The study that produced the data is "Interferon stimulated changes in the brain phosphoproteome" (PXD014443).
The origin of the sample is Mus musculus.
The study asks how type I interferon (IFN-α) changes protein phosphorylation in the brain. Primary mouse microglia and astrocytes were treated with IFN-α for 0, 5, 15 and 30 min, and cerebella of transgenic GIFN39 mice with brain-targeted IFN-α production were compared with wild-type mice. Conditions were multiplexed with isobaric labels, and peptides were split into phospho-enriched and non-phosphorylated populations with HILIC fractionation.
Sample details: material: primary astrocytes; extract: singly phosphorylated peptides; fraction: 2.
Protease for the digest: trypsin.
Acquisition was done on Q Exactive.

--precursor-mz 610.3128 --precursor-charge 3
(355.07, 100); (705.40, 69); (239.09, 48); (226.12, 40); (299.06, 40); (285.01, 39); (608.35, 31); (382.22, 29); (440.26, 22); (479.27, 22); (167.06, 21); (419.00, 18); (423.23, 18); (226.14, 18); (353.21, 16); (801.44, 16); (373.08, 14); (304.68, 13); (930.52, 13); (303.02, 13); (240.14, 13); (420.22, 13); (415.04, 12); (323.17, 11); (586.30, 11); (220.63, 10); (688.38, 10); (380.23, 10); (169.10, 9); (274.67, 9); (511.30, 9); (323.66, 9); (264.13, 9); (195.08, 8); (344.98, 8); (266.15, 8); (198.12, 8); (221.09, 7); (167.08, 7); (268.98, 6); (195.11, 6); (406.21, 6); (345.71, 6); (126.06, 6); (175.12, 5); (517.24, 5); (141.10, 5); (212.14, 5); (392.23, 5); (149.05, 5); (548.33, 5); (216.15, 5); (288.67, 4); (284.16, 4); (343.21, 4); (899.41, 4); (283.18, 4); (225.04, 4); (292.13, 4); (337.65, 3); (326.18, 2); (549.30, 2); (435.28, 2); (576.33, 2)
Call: (itraq4)-APS(ph)PPPQPQPPAPPAR
Reliability: 99%
Mods: an iTRAQ 4-plex tag on the N-terminus and phosphorylation on S3
Formula: C77[13C]3H126N22[15N]O24P
Monoisotopic mass: 1827.9155 Da
Precursor error: +0.6 ppm
Cleavages seen: 8 of 15
Protein match: Pleckstrin homology domain-containing family G member 2 (Plekhg2, Q6KAU7)
Species: Mus musculus
Order taken from the database: P2-Q7, P8-Q9, P14-A15
Peak assignments:
175.12,y1
216.15,b1
220.63,y4^2
266.15,PPA internal
304.68,y6^2
323.17,PPQ internal
326.18,y3-NH3
343.21,y3
353.21,y7^2
382.22,b3-H3PO4
420.22,PPPQ internal
423.23,y4-NH3
440.26,y4
479.27,b4-H3PO4
511.30,y5
576.33,b5-H3PO4
608.35,y6
688.38,y7-NH3
705.40,y7
801.44,b7-H3PO4
899.41,b7
930.52,y9